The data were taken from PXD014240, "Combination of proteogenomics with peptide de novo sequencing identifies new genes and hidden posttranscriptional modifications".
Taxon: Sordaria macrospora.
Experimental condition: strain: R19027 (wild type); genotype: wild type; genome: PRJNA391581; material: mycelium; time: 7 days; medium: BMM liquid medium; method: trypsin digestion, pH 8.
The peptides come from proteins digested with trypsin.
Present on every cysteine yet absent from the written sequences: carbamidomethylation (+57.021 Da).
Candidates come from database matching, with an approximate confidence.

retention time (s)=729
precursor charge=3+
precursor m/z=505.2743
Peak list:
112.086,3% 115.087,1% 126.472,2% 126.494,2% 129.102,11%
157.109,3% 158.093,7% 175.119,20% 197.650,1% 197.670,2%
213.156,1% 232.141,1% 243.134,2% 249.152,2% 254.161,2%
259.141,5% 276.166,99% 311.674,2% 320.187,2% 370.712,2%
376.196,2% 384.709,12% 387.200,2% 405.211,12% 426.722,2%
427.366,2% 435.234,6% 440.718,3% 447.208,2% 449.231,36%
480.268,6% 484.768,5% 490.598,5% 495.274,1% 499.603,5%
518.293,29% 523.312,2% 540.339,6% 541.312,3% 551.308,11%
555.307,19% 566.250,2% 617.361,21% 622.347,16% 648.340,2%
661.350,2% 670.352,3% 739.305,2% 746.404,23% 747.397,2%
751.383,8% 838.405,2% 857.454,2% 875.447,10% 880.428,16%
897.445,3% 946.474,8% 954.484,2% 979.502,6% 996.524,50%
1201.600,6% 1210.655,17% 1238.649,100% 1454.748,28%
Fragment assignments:
175.119 y1
276.166 y2
405.211 y3
518.293 y4
617.361 y5
746.404 y6
875.447 y7
1201.600 y11
157.109 b2^2
249.152 b4^2
320.187 b6^2
384.709 b7^2
449.231 b8^2
996.524 b9
555.307 b10^2
1238.649 b11
670.352 b12^2
158.093 y1-NH3
259.141 y2-NH3
387.200 y3-H2O
480.268 b4-NH3
551.308 b5-NH3
622.347 b6-NH3
311.674 b6-NH3^2
751.383 b7-NH3
376.196 b7-NH3^2
880.428 b8-NH3
440.718 b8-NH3^2
979.502 b9-NH3
661.350 b12-H2O^2
1210.655 a11
499.603 prec-NH3^3
243.134 int. IE
254.161 int. RP
112.086 imm. R-NH3
Possible peptides:
  RRPSAAEEVIETR (confidence 0.99)
PTMs: none
Precursor mass error: +0.1 ppm
Bonds covered: 9 of 12
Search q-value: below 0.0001
Protein match: Tr-type G domain-containing protein (SMACR_07872, A0A8S8ZCQ3)